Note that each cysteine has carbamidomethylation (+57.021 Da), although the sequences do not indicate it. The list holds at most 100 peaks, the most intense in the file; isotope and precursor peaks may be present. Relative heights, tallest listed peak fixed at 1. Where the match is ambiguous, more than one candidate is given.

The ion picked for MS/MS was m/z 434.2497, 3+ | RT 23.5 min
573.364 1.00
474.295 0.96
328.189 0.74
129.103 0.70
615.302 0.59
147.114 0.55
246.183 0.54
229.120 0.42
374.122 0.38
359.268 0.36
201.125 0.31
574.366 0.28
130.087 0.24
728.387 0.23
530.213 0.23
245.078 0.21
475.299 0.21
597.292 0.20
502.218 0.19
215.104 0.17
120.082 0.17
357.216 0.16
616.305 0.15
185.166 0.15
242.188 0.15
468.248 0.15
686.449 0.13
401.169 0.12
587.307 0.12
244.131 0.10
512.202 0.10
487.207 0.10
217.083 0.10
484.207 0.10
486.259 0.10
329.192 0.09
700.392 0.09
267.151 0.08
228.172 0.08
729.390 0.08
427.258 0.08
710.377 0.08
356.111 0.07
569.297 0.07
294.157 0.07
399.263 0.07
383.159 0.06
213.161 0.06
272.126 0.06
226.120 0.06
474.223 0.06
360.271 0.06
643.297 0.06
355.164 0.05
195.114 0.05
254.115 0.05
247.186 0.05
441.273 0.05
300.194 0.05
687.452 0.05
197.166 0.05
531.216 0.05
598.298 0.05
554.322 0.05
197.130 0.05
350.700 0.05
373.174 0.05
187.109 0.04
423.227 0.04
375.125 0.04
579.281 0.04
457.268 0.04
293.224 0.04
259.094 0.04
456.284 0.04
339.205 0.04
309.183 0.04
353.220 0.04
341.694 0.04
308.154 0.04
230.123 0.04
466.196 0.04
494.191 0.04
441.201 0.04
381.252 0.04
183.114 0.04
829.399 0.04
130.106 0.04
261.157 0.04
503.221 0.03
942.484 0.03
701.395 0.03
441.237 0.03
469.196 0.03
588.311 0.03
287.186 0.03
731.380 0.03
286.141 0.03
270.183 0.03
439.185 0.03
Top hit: LKDEEIVDLVK (confidence 99%)
Calculated monoisotopic mass: 1299.7286 Da
Mass error: -1.0 ppm
Share of listed intensity explained: 82%
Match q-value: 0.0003
Protein match: Putative cytochrome c6 (Soluble cytochrome f, cytochrome c553) (petJ, Q1Q7J0)
Location: 97-107
Taxon: Kuenenia stuttgartiensis
Neutral mass: 1299.727 Da
Annotated peaks:
- y(1)-H2O, 129.10
- y(1)-NH3, 130.09
- y(1)-H2O iso1, 130.11
- y(1), 147.11
- int(IV-CO), 185.17
- int(VD-CO), 187.11
- int(DL-CO), 201.13
- int(IV), 213.16
- int(VD), 215.10
- int(DE-CO), 217.08
- y(2)-H2O, 228.17
- int(DL), 229.12
- int(DL) iso1, 230.12
- b(2), 242.19
- int(KD), 244.13
- int(DE), 245.08
- y(2), 246.18
- y(2) iso1, 247.19
- int(EE), 259.09
- y(5)^2, 287.19
- b(5)^2, 308.15
- int(IVD), 328.19
- int(IVD) iso1, 329.19
- b(3)-H2O, 339.21
- int(KDE-H2O), 355.16
- int(DEE-H2O), 356.11
- b(3), 357.22
- y(3), 359.27
- y(3) iso1, 360.27
- int(KDE), 373.17
- int(DEE), 374.12
- int(DEE) iso1, 375.13
- int(VDLV), 427.26
- int(IVDL), 441.27
- y(4)-H2O, 456.28
- y(4)-NH3, 457.27
- b(4)-H2O, 468.25
- y(4), 474.30
- y(4) iso1, 475.30
- b(4), 486.26
- int(DEEI), 487.21
- int(KDEE), 502.22
- int(KDEE) iso1, 503.22
- y(5), 573.36
- y(5) iso1, 574.37
- a(5), 587.31
- a(5) iso1, 588.31
- b(5)-H2O, 597.29
- b(5)-H2O iso1, 598.30
- b(5), 615.30
- b(5) iso1, 616.31
- y(6), 686.45
- y(6) iso1, 687.45
- a(6), 700.39
- a(6) iso1, 701.40
- b(6)-H2O, 710.38
- b(6), 728.39
- b(6) iso1, 729.39
- b(8), 942.48

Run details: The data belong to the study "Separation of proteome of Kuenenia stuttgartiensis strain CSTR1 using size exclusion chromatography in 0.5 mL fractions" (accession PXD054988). Origin (species): Candidatus Kuenenia stuttgartensis. Experimental condition: run type: fraction series; strain: CSTR1; material: cell extract; extract: size exclusion fraction F3 (0.5 mL); fraction: F3. The enzyme used for digestion was trypsin. Instrument: Orbitrap Fusion; fragmentation: HCD.